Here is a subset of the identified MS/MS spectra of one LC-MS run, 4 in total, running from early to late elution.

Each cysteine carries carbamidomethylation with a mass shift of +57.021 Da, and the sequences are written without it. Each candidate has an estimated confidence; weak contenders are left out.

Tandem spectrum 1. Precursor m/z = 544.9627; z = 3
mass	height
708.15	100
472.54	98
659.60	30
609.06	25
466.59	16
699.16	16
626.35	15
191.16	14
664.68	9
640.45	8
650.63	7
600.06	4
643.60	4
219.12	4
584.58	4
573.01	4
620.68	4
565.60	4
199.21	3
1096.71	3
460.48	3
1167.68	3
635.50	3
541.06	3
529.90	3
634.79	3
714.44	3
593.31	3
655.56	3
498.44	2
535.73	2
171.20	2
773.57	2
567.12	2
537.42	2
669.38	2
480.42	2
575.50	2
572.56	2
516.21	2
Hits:
  SMPTSGAIDRVAKATK (90%)
Bond coverage: 4 of 15 | Neutral mass: 1631.866 Da | Order not fixed by the main ion series: S1-M2, G6-K16
Peak labels:
a2: 191.16
b2: 219.12
y14 3+: 472.54
y11 2+: 565.60
y12 2+: 609.06
y13 2+: 659.60
y14-H2O 2+: 699.16
y14 2+: 708.15

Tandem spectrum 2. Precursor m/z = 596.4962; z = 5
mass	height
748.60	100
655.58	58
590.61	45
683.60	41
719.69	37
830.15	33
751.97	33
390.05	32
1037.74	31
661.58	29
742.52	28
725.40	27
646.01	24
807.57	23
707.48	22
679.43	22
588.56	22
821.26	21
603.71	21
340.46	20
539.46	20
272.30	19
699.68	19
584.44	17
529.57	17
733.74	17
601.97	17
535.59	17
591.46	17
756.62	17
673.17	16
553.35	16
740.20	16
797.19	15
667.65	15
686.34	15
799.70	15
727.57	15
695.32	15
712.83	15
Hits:
  HGVKWVVVGDENYGEGSSREHAALEPR (90%)
Bond coverage: 10 of 26 | Neutral mass: 2977.445 Da | Order not fixed by the main ion series: H1-V6, E11-N12, G16-E25, P26-R27
Peak labels:
y2: 272.30
b10 2+: 539.46
y12 2+: 655.58
y18 3+: 673.17
a6: 679.43
b6: 707.48
y13 2+: 719.69
y20 3+: 725.40
b13 2+: 742.52
y14 2+: 748.60
y15 2+: 830.15
y19 2+: 1037.74

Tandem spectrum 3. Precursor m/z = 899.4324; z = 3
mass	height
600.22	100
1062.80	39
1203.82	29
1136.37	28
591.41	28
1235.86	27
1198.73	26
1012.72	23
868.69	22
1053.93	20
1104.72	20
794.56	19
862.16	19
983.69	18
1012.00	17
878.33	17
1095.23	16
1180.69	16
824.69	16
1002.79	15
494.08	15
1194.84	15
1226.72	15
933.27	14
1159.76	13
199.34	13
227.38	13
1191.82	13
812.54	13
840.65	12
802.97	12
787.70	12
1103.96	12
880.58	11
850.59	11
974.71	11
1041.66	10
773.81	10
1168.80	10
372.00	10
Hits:
  ILAQM(ox)TGTEYMQDPDEDALRRAR (90%)
Bond coverage: 10 of 22 | Neutral mass: 2695.275 Da | Order not fixed by the main ion series: A3-Q4, Y10-D13, P14-D15, E16-D17, A18-R23
Peak labels:
y6 2+: 372.00
y8 2+: 494.08
y10 2+: 600.22
y14 2+: 868.69
y15 2+: 933.27
y16 2+: 983.69
y17 2+: 1012.00
y18 2+: 1062.80
y19 2+: 1136.37
y10-H2O: 1180.69
y10: 1198.73
y21 2+: 1235.86

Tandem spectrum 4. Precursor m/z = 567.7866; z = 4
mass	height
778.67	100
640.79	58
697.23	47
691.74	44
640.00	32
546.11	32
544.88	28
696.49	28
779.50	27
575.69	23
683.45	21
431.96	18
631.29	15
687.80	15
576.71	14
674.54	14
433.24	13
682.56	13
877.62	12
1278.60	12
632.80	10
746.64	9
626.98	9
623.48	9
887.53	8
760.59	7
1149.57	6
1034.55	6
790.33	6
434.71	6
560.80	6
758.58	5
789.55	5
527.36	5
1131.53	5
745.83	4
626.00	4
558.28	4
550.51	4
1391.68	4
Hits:
  SRKEEQEFDELVSFIQQR (90%)
Bond coverage: 8 of 17 | Neutral mass: 2267.117 Da | Order not fixed by the main ion series: S1-Q6, F14-R18
Peak labels:
y4-NH3: 527.36
y9 2+: 560.80
b9 2+ or b14 3+: 575.69
b10 2+: 640.00
y5-NH3: 674.54
y11-H2O 2+: 682.56
b11-H2O 2+ or b11-NH3 2+: 687.80
y11 2+ or y5: 691.74
b11 2+: 696.49
b12 2+: 745.83
b6: 758.58
y6-H2O: 760.59
y6: 778.67
y6 iso1: 779.50
b13 2+: 789.55
y7: 877.62
b7: 887.53
b8: 1034.55
b9-H2O: 1131.53
b9: 1149.57
b10: 1278.60
b11: 1391.68

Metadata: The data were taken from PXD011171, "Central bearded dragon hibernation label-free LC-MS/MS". organism=Pogona vitticeps. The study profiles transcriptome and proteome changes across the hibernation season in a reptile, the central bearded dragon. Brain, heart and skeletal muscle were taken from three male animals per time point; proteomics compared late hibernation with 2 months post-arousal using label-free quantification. Digested with trypsin. These spectra were measured on Orbitrap Fusion Lumos. Fragment masses are of low resolution, good to about 0.5 m/z.